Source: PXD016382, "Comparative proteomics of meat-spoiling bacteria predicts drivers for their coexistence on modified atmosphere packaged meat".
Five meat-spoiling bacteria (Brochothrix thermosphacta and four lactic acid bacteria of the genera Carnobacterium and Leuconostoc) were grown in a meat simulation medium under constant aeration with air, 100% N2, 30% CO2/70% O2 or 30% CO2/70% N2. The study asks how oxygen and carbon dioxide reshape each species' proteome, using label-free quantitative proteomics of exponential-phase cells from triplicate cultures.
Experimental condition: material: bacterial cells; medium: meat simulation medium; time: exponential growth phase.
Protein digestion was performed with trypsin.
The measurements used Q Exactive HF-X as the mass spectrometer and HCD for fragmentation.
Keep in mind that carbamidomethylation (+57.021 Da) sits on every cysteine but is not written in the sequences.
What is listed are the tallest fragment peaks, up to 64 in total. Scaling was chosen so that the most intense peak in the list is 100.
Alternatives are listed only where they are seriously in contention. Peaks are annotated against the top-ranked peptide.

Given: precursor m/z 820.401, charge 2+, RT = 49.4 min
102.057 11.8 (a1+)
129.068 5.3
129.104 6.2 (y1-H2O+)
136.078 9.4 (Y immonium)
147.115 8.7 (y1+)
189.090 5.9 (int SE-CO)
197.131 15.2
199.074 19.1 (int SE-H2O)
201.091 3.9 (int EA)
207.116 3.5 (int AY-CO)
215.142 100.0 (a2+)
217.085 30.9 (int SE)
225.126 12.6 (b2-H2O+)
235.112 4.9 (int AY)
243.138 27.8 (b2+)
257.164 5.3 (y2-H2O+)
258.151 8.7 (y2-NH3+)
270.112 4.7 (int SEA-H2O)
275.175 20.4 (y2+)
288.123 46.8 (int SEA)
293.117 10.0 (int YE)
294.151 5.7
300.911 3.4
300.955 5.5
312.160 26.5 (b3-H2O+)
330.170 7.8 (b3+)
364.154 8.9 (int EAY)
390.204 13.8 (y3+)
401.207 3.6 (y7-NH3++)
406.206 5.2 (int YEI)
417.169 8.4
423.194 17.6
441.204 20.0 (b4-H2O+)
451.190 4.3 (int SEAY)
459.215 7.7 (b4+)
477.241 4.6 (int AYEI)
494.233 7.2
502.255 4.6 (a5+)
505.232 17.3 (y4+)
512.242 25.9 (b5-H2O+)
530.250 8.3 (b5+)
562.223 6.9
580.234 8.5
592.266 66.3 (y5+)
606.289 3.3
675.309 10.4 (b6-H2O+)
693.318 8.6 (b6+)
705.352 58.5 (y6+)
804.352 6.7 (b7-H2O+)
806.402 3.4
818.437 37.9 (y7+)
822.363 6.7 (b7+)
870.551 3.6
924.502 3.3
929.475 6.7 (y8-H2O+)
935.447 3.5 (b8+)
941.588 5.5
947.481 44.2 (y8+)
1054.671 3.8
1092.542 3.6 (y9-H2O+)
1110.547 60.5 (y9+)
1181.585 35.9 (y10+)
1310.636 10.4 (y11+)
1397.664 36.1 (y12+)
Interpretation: EISEAYEILSDDQK
Match probability: 0.99
Elemental formula: C70H110N16O29
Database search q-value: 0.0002
Species: Brochothrix thermosphacta
Measured neutral mass: 1638.787 Da
Residues the ladder does not order: E1-I2